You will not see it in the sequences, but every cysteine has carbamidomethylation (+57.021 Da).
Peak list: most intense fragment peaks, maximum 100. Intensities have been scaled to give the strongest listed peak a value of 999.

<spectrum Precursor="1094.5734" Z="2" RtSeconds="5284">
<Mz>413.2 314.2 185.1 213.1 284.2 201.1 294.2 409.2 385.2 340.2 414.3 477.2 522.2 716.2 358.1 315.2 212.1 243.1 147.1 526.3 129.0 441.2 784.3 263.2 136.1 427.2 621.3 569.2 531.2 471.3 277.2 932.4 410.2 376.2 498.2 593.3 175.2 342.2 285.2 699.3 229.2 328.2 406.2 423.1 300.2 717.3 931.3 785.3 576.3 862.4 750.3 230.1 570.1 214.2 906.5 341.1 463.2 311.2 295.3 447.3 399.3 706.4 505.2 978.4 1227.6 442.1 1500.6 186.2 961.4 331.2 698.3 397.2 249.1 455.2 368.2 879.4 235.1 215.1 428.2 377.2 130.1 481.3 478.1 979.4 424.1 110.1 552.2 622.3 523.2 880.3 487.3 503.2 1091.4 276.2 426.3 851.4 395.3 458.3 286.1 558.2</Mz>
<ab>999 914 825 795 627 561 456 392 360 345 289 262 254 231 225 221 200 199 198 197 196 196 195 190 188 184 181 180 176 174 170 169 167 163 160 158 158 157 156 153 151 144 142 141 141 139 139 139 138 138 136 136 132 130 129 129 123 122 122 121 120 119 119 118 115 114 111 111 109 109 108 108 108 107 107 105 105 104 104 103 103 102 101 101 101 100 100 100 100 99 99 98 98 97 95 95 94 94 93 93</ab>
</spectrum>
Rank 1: VIAEIYPNQTQFYVIDFK
Conf.: 99%
Chemical formula: C105H154N22O29; Theoretical neutral mass: 2187.1252 Da; Precursor error: +3.2 ppm; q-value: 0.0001; Measured neutral mass: 2187.132 Da; Residues whose order the peaks leave open: V1-I2, P7-Q11
Peak identities: 129.0 is y1-H2O, 136.1 is Y immonium, 147.1 is y1, 185.1 is a2, 213.1 is b2, 284.2 is b3, 294.2 is y2, 385.2 is a4, 409.2 is y3, 413.2 is b4, 414.3 is b4 13C, 505.2 is y4-NH3, 522.2 is y4, 523.2 is y4 13C, 526.3 is b5, 621.3 is y5, 750.3 is y12^2+, 784.3 is y6, 931.3 is y7

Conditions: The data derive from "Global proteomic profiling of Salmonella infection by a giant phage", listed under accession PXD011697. Species of origin: Salmonella phage SPN3US. Sample conditions: material: cells; medium: M9CA medium with glucose. The protease here was trypsin. MS used: Orbitrap Fusion Lumos. Fragment masses are of low resolution, good to about 0.5 m/z.